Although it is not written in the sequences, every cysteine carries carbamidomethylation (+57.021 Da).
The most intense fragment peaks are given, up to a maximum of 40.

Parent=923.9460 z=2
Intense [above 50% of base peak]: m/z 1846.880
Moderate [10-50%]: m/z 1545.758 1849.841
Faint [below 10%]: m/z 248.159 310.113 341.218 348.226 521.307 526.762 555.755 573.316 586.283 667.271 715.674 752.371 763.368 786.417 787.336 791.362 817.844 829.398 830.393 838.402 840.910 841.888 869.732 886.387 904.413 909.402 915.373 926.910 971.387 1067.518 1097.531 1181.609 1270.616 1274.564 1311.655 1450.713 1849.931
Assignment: ATEPHMLETYTPEVTK
Estimated confidence: 0.90
Modified residues: none
Calculated monoisotopic mass: 1845.8819 Da
Error: -2.4 ppm
Intensity explained: 59%
From protein: Exportin-7 (Xpo7, Q9EPK7)
Location: 396-411
Protein's organism: Mus musculus
Neutral mass: 1845.877 Da
Order not shown by the fragments: A1-E3, P4-H5, T9-T11, P12-V14, T15-K16
Peak labels:
precursor: 1846.880
y13: 1545.758
y11: 1311.655
b6: 667.271
b8: 909.402
b11: 1274.564
y14-NH3²⁺: 829.398
b15-H2O²⁺: 841.888
b14-H2O²⁺: 791.362
y5: 573.316
y9: 1067.518
y2: 248.159

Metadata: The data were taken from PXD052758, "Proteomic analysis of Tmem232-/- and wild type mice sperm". Derived from Mus musculus. The sample: material: sperm from caudal epididymis; time: 8 weeks old; multiplexed genotypes: Tmem232 knockout and wild type. Proteins were cut into peptides with trypsin. The instrument in this experiment was timsTOF Pro. Multiply charged fragments may be listed at their singly charged m/z, since the data were charge-deconvoluted.